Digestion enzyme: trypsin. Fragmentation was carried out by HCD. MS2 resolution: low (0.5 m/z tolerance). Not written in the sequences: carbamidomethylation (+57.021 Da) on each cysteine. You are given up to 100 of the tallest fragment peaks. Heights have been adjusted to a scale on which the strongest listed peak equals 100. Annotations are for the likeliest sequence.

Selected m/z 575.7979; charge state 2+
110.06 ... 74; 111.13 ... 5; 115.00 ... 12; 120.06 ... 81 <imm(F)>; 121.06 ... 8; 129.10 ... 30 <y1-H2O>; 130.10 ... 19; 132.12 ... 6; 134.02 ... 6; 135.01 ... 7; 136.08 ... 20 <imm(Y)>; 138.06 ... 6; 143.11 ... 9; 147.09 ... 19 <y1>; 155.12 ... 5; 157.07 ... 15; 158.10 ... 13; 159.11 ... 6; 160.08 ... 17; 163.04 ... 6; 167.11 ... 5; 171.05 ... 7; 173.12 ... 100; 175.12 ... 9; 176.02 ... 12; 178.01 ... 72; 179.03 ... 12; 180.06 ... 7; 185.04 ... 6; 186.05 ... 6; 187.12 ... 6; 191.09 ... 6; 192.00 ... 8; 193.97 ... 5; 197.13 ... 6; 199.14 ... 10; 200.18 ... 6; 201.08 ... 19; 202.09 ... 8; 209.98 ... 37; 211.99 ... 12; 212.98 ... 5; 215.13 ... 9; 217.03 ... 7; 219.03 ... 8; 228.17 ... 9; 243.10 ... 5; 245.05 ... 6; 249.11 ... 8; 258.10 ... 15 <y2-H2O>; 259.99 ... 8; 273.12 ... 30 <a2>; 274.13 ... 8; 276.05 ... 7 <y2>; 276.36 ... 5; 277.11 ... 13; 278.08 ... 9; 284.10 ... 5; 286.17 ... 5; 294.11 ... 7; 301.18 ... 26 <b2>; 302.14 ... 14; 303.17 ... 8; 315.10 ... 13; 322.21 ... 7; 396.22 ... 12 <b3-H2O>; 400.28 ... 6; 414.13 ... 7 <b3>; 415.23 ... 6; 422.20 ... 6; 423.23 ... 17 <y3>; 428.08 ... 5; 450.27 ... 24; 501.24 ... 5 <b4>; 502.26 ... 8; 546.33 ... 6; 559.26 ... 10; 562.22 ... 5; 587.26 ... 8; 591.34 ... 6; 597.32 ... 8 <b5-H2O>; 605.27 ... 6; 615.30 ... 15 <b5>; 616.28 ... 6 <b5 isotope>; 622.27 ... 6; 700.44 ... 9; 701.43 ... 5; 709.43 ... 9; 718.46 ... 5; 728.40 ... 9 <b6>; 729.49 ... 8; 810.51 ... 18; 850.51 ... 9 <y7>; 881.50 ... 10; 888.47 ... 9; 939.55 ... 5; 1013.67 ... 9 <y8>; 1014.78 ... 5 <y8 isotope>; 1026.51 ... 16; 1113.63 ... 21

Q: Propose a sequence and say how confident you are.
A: HYLSNIFEK 0.99

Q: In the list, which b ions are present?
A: b2, b3, b4, b5 and b6.

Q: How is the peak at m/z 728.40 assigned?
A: m/z 728.40 = b6; the first 6 residues (HYLSNI), charge 1+.